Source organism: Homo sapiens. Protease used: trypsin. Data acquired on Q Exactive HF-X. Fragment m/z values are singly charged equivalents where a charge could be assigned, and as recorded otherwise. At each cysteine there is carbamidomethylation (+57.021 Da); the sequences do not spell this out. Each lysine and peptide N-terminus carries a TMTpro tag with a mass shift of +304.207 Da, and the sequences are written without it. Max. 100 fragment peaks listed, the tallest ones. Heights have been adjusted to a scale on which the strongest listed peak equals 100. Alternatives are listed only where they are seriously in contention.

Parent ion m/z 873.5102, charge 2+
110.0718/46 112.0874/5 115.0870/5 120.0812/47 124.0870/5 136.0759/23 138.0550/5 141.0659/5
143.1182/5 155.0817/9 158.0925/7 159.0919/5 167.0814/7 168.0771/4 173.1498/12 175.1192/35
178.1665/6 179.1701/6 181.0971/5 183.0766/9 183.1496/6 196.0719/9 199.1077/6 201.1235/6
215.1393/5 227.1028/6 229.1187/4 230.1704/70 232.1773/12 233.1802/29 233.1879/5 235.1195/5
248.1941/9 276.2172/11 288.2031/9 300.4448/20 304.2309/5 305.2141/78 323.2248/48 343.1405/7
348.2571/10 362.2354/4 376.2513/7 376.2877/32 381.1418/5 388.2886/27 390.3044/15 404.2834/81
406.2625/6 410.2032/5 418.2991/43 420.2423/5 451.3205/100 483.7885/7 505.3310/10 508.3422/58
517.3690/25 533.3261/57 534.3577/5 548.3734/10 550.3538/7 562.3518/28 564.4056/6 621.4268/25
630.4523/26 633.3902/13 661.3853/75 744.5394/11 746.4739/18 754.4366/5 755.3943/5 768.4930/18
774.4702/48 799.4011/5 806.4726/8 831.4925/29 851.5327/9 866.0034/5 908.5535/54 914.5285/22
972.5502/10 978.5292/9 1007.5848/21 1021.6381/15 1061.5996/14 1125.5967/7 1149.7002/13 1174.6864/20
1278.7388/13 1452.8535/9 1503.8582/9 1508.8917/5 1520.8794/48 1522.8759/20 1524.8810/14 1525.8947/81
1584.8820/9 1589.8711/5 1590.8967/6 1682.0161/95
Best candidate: VEQIGM(+15.99)FLGK
Assignment confidence: very high, 99%
Modified residues: oxidation on M6; Elemental formula: C67[13C]14H134N14[15N]4O21S; Calculated monoisotopic mass: 1745.0043 Da; Error: +0.9 ppm; Explained intensity: 45%; Bonds covered: 9 of 9; Protein: Atypical kinase COQ8A, mitochondrial (COQ8A, Q8NI60); Residues: 48-57; Observed mass: 1745.006 Da; Order not fixed by the main ion series: none
Assigned peaks: 120.0812 [imm. F], 305.2141 [tag ion], 376.2877 [a1], 404.2834 [b1], 451.3205 [y1], 505.3310 [a2], 508.3422 [y2], 533.3261 [b2], 621.4268 [y3], 633.3902 [a3], 661.3853 [b3], 746.4739 [a4], 768.4930 [y4], 774.4702 [b4], 831.4925 [b5], 851.5327 [y5-CH4SO], 908.5535 [y6-CH4SO], 914.5285 [b6-CH4SO], 972.5502 [y6], 978.5292 [b6], 1021.6381 [y7-CH4SO], 1061.5996 [b7-CH4SO], 1125.5967 [b7], 1149.7002 [y8-CH4SO], 1174.6864 [b8-CH4SO], 1278.7388 [y9-CH4SO]